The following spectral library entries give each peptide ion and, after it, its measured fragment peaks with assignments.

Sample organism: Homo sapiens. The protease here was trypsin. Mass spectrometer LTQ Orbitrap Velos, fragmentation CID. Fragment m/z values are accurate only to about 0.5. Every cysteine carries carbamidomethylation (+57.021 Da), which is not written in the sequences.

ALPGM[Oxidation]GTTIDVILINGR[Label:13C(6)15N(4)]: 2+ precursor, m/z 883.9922
-----
356.2, int 2.5 [y(3)]
442.1, int 1.1
469.3, int 2.5 [y(4)]
582.3, int 6.0 [y(5)]
583.4, int 1.3 [y(5) iso1]
656.3, int 1.2
662.4, int 1.9
695.4, int 3.6 [y(6)]
696.4, int 1.1 [y(6) iso1]
725.2, int 1.0
749.4, int 1.5
750.6, int 2.3
751.4, int 2.1
760.1, int 16.5
769.5, int 1.6
770.7, int 4.1
771.4, int 1.4
774.1, int 3.8
783.0, int 10.7 [y(15)-H2O²⁺]
784.1, int 1.3
789.4, int 2.0
792.1, int 100.0 [y(15)²⁺]
793.1, int 3.1
794.5, int 2.9 [y(7)]
795.5, int 1.4 [y(7) iso1]
830.5, int 1.3
839.6, int 1.1
840.5, int 1.3
842.6, int 1.1
843.4, int 1.1
847.4, int 1.3
848.5, int 2.4 [y(16)²⁺]
849.2, int 1.5
852.5, int 1.3
855.5, int 1.7
908.5, int 1.3
909.5, int 6.9 [y(8)]
910.6, int 2.6 [y(8) iso1]
1001.5, int 2.1
1002.4, int 1.1
1022.6, int 1.7
1023.7, int 1.2
1063.3, int 1.1
1114.6, int 1.0
1123.6, int 3.1 [y(10)]
1124.7, int 1.7 [y(10) iso1]
1175.3, int 1.2
1185.6, int 1.0
1211.8, int 1.1
1224.7, int 1.8
1227.7, int 1.2
1281.7, int 3.3 [y(12)]
1282.8, int 2.1 [y(12) iso1]
1412.8, int 1.1
-----
ID confidence: good

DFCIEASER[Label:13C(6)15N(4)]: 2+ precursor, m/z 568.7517
-----
235.1, int 14.6 [a(2)]
263.1, int 7.3 [b(2)]
268.2, int 9.8
332.2, int 11.8
354.3, int 12.9
401.2, int 16.9 [y(3)]
423.2, int 42.1 [b(3)]
424.3, int 14.2 [b(3) iso1]
425.2, int 32.0
428.4, int 12.7
437.7, int 37.9 [y(7)²⁺]
445.2, int 13.7
454.3, int 40.2
471.3, int 9.1
472.2, int 25.2 [y(4)]
473.3, int 9.0 [y(4) iso1]
483.2, int 10.7
510.2, int 9.5
511.4, int 7.5
516.3, int 12.6
519.4, int 10.3
528.5, int 7.2
532.4, int 8.7
533.3, int 19.4
533.9, int 19.2
536.1, int 14.9
537.2, int 16.8
538.2, int 19.9
539.4, int 9.3
541.4, int 24.1
542.4, int 15.5
582.3, int 21.2
583.2, int 11.1
600.3, int 14.8
601.3, int 100.0 [y(5)]
602.2, int 15.2 [y(5) iso1]
665.3, int 14.6 [b(5)]
666.4, int 8.4 [b(5) iso1]
675.1, int 7.5
676.5, int 7.9
678.5, int 9.1
685.7, int 8.4
690.4, int 15.1
695.4, int 39.0
696.4, int 12.8
710.2, int 7.1
713.5, int 15.3
714.4, int 57.8 [y(6)]
715.4, int 14.4 [y(6) iso1]
736.3, int 20.8 [b(6)]
737.5, int 13.2
738.5, int 15.8
745.5, int 10.2
747.2, int 53.6
766.4, int 27.7
851.4, int 17.2
852.4, int 10.0
866.5, int 9.8
874.4, int 27.6 [y(7)]
875.4, int 13.7 [y(7) iso1]
886.6, int 8.7
895.5, int 35.3
896.5, int 13.5
965.6, int 7.2
-----
ID confidence: firm

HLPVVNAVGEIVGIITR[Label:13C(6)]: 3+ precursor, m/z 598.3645
-----
282.2, int 7.7 [y(2)]
323.3, int 4.6
331.0, int 5.0
366.3, int 4.6
395.4, int 10.1 [y(3)]
407.2, int 3.6
415.8, int 14.1 [b(8)²⁺]
444.3, int 9.4 [b(9)²⁺]
484.4, int 4.7
500.0, int 7.3
508.5, int 43.8 [y(4) or b(10)²⁺]
509.3, int 8.2
515.6, int 3.4
518.3, int 3.4
519.2, int 3.7
531.4, int 5.4
533.5, int 5.9
536.0, int 3.7
546.2, int 4.3 [b(5)]
547.3, int 4.9 [y(5)-H2O]
551.6, int 5.4
553.3, int 6.2
554.3, int 6.9
558.0, int 6.4
561.5, int 3.8
562.4, int 3.6
563.2, int 4.1
564.1, int 6.0
565.4, int 100.0 [y(5)]
566.3, int 15.0 [y(5) iso1]
567.5, int 8.0
570.3, int 3.3
571.3, int 6.3
615.0, int 25.6 [b(12)²⁺]
616.1, int 4.2
629.6, int 5.2
634.5, int 4.0
643.5, int 17.0 [b(13)²⁺]
645.2, int 3.4
650.2, int 5.5
652.3, int 3.8
664.5, int 30.9 [y(6)]
665.5, int 8.1 [y(6) iso1]
673.3, int 3.8
683.4, int 4.2
686.1, int 3.4
700.1, int 28.2 [b(14)²⁺]
730.7, int 5.6
731.3, int 10.5 [b(7)]
732.5, int 6.3 [b(7) iso1]
756.6, int 39.2 [b(15)²⁺]
757.6, int 9.4
763.1, int 3.3
766.0, int 3.6
777.5, int 7.2 [y(7)]
783.7, int 5.1
798.1, int 5.9
807.0, int 25.8 [b(16)²⁺]
830.4, int 10.0 [b(8)]
963.5, int 9.7 [y(9)]
1016.4, int 25.0 [b(10)]
1017.4, int 7.9 [b(10) iso1]
1129.6, int 4.0 [b(11)]
1130.6, int 3.8
-----
ID confidence: firm

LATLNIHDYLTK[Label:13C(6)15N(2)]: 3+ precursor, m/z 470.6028
-----
185.1, int 3.6
339.3, int 2.2
341.3, int 2.2
343.2, int 2.1
354.3, int 2.0
373.3, int 2.4
378.4, int 2.8
381.3, int 2.1
386.7, int 2.3
387.4, int 2.0
394.4, int 2.4
396.4, int 2.2
399.4, int 2.5
403.4, int 17.0 [y(10)-H2O³⁺]
407.3, int 2.0
411.4, int 4.0
421.3, int 4.5
424.3, int 3.0
425.3, int 2.8
426.3, int 2.7
427.2, int 7.6
430.7, int 2.2
433.0, int 2.4
434.0, int 4.4
435.2, int 7.3
436.2, int 3.6
438.4, int 3.3
441.2, int 2.8
442.3, int 2.9
443.3, int 2.4
444.1, int 3.0
506.2, int 10.3 [y(8)²⁺]
512.5, int 2.3
524.4, int 2.2
525.5, int 2.0
533.1, int 2.2
540.5, int 3.0
553.3, int 2.1
554.4, int 2.1
561.3, int 2.2
562.6, int 11.4 [y(9)²⁺]
563.3, int 9.2
568.4, int 3.2
574.2, int 3.6
575.3, int 2.0
590.5, int 2.5
604.5, int 4.0
605.6, int 2.2
609.3, int 2.1
613.3, int 100.0 [y(10)²⁺]
614.3, int 8.3
616.5, int 2.1
618.4, int 7.1
619.4, int 2.3
631.5, int 2.6
633.4, int 2.4
638.9, int 3.4
640.0, int 55.9 [y(11)-H2O²⁺]
640.8, int 5.2
647.4, int 6.0 [y(5)]
648.9, int 30.1 [y(11)²⁺]
649.9, int 2.6
661.2, int 2.3
784.3, int 4.2 [y(6)]
-----
ID confidence: firm

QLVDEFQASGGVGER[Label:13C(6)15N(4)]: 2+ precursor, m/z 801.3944
-----
341.2, int 8.6 [b(3)]
371.2, int 18.1 [y(3)]
438.2, int 18.9 [b(4)-H2O]
439.2, int 19.4 [b(4)-NH3]
497.2, int 14.8
527.0, int 12.8
568.2, int 22.7 [b(5)-NH3]
584.2, int 60.0 [y(6)]
585.3, int 12.8
618.5, int 9.8
619.1, int 10.8
622.0, int 8.2
668.5, int 7.4
669.5, int 7.4
670.3, int 14.7
671.3, int 100.0 [y(7)]
672.2, int 24.8 [y(7) iso1]
701.0, int 16.9
707.4, int 13.8
714.3, int 9.4 [b(6)-H2O]
715.3, int 11.7 [b(6)-NH3]
720.4, int 65.6
721.3, int 57.1
741.3, int 14.9
742.3, int 96.6 [y(8)]
743.4, int 17.8 [y(8) iso1]
744.5, int 10.2
760.2, int 11.0
769.4, int 9.5
772.4, int 8.1
830.6, int 8.0
831.5, int 8.6
832.3, int 15.8 [a(7)]
834.3, int 10.8
842.3, int 9.1 [b(7)-H2O]
852.3, int 10.5 [y(9)-H2O]
853.3, int 14.6 [y(9)-NH3]
860.2, int 9.6
869.2, int 12.9
870.4, int 70.1 [y(9)]
871.4, int 28.1 [y(9) iso1]
913.3, int 7.6 [b(8)-H2O]
914.3, int 24.6 [b(8)-NH3]
915.4, int 10.4 [b(8)-NH3 iso1]
926.7, int 7.7
927.6, int 13.2
928.6, int 27.0
929.7, int 8.7
930.6, int 11.9
931.4, int 15.4 [b(8)]
932.5, int 9.8 [b(8) iso1]
981.5, int 7.3
1000.4, int 7.7
1001.3, int 7.6
1017.3, int 67.8 [y(10)]
1018.5, int 25.7
1081.3, int 8.1
1146.5, int 32.2 [y(11)]
1147.4, int 14.0 [y(11) iso1]
1214.5, int 10.6 [b(12)-NH3]
1261.5, int 35.2 [y(12)]
1262.4, int 20.2 [y(12) iso1]
1360.5, int 34.6 [y(13)]
1361.6, int 21.0 [y(13) iso1]
-----
ID confidence: firm